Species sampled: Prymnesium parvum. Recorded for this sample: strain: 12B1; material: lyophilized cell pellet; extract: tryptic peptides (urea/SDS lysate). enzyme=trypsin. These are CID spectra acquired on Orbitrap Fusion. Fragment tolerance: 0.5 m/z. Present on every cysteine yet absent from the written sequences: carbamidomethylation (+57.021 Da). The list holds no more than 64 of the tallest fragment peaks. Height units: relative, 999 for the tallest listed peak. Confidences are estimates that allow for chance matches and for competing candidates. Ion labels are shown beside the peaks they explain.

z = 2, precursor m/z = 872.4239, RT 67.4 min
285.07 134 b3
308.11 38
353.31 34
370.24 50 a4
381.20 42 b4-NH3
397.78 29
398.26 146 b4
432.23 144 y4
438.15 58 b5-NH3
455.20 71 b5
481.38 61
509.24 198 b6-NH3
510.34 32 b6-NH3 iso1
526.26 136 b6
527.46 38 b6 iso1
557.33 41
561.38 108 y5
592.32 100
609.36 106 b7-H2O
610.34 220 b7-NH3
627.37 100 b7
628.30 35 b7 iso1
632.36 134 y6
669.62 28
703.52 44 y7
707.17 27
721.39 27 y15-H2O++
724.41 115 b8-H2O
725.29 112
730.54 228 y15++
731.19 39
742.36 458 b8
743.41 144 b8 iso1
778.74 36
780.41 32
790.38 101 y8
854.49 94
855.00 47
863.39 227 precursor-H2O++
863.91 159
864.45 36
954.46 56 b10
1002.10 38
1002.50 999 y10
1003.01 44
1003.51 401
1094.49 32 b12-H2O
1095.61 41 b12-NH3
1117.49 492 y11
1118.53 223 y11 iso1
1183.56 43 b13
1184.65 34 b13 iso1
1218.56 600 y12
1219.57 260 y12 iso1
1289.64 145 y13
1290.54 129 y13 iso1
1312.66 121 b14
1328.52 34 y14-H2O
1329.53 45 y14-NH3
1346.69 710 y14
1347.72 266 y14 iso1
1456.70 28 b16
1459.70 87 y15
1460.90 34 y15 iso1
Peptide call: ANVLGATDPDSAAEGSIR
Probability: 99%
Calculated monoisotopic mass: 1742.8435 Da | Precursor mass error: -5.9 ppm | Backbone bonds with an ion: 12 of 17 | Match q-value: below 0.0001 | Protein's organism: Prymnesium parvum